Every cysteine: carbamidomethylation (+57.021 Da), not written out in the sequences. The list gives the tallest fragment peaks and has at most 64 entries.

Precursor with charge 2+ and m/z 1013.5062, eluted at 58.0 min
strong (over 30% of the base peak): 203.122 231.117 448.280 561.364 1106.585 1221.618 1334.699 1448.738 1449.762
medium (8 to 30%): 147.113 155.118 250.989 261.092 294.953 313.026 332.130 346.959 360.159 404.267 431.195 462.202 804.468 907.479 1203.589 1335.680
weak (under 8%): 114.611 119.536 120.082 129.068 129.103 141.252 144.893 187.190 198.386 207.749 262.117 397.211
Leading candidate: VMEAFNIDSNTGWISTLK (0.99)
Modified residues: none | Molecular formula: C90H140N22O29S | From protein: Protocadherin Fat 3 (FAT3, Q8TDW7) | Position in protein: 2862-2879 | Neutral mass: 2024.998 Da
Fragment ions: y11 1221.618, y4 448.280, a2 203.122, y5 561.364, b2 231.117, y10 1106.585, y13 1448.738, y12 1334.699, b3 360.159, MEA internal 332.130, ME internal 261.092, y1 147.113, y7 804.468, b4 431.195, y11-H2O 1203.589, EAFN internal 462.202, FN internal 262.117, imm F 120.082, y1-H2O 129.103

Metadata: The biological source of the sample is Homo sapiens. Digestion of the proteins employed trypsin. For these spectra the fragmentation method was HCD.